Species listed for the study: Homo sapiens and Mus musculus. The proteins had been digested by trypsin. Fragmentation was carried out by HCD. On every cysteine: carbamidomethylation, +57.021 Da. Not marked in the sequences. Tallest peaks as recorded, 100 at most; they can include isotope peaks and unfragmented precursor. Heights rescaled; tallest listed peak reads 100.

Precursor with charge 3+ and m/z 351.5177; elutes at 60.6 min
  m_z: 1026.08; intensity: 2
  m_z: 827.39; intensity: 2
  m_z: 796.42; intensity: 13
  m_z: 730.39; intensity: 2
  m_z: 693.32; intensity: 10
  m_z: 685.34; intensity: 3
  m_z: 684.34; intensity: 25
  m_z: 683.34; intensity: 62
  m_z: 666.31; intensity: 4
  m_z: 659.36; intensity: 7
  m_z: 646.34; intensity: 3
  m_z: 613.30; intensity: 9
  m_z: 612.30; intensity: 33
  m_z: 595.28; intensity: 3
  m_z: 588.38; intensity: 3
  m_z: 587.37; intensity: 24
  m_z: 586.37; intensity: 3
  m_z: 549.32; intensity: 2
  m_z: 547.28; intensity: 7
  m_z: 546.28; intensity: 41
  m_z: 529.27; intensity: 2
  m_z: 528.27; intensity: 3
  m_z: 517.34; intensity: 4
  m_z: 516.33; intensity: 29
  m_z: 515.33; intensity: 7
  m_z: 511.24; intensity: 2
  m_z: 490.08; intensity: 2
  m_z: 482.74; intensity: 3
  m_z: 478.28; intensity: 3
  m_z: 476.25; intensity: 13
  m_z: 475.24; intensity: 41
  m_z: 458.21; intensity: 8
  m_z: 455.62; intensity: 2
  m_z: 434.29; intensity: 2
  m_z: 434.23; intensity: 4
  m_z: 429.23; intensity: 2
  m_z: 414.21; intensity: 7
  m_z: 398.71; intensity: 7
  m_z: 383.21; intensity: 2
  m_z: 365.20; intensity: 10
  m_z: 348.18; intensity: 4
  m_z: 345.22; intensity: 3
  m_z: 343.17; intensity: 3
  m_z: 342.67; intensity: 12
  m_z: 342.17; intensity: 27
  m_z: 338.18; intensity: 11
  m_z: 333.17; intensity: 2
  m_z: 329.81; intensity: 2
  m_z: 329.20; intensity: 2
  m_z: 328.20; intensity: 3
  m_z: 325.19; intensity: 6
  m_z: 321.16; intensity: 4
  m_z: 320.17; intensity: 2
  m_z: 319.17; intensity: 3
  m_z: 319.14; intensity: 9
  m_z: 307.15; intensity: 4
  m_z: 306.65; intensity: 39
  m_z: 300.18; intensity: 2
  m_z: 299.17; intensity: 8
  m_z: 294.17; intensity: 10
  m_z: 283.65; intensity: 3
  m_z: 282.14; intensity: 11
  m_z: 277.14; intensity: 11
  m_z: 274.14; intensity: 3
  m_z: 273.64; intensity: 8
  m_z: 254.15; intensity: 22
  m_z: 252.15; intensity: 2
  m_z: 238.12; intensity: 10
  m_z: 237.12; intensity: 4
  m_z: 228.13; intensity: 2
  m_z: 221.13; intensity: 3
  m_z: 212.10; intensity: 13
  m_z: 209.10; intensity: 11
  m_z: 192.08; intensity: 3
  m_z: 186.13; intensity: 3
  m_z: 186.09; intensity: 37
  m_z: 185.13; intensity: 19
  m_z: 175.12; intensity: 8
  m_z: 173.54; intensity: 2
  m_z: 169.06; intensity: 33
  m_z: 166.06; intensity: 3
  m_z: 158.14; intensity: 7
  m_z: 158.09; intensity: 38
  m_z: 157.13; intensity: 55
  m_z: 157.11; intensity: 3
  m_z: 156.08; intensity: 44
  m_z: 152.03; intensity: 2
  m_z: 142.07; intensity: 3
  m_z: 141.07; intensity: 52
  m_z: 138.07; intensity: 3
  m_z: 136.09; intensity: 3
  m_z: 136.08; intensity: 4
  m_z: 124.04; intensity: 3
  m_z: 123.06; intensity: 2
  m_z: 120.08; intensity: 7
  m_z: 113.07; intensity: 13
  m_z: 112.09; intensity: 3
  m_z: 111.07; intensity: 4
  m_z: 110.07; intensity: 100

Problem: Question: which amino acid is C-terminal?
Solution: H = histidine.

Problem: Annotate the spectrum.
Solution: 156.08 y1 | 319.14 y2 | 475.24 y3 | 238.12 y3²⁺ | 612.30 y4 | 306.65 y4²⁺ | 683.34 y5 | 342.17 y5²⁺ | 796.42 y6 | 398.71 y6²⁺ | 434.23 y7²⁺ | 186.09 b2 | 138.07 y1-H2O | 458.21 y3-NH3 | 595.28 y4-NH3 | 666.31 y5-NH3 | 482.74 y8-NH3²⁺ | 169.06 b2-NH3 | 158.09 a2 | 157.13 internal AL-CO | 185.13 internal AL | 209.10 internal AH | 294.17 internal HR | 299.17 internal NAL | 320.17 internal RY | 365.20 internal AHR | 528.27 internal AHRY | 110.07 H immonium | 112.09 R-NH3 immonium | 136.08 Y immonium | 111.07 H immonium M+1 | 158.14 internal AL-CO M+1 | 186.13 internal AL M+1 | 300.18 internal NAL M+1 | 307.15 y4²⁺ M+1 | 342.67 y5²⁺ M+1 | 343.17 y5²⁺ M+2 | 476.25 y3 M+1 | 529.27 internal AHRY M+1 | 613.30 y4 M+1 | 684.34 y5 M+1 | 685.34 y5 M+2

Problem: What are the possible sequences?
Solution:
1) ANALAHRYH 99%

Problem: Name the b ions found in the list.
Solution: b2.